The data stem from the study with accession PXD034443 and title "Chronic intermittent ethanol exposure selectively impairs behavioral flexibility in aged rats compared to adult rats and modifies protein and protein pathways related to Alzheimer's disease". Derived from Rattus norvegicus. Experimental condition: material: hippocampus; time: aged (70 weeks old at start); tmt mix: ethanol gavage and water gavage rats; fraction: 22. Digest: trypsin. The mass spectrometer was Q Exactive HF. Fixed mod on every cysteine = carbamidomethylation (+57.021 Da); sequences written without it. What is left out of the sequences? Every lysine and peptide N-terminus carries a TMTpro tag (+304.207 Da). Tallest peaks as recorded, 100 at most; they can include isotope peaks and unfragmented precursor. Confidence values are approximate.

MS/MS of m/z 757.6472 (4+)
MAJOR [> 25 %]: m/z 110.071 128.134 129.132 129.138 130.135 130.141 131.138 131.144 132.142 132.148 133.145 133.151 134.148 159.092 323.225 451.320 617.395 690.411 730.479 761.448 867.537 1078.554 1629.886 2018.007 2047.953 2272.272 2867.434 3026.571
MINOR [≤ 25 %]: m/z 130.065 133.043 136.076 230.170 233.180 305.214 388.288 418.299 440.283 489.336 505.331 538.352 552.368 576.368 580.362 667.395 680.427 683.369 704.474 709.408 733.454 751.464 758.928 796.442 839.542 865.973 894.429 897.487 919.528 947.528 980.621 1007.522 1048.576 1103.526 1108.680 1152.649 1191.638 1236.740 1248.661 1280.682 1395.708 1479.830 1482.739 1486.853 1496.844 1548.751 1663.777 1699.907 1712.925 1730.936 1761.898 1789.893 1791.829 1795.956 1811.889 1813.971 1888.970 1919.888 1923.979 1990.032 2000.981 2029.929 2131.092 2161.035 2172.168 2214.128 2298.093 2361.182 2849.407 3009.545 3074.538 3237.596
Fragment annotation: no assignments
Putative IDs: unknown
Measured neutral mass: 3026.560 Da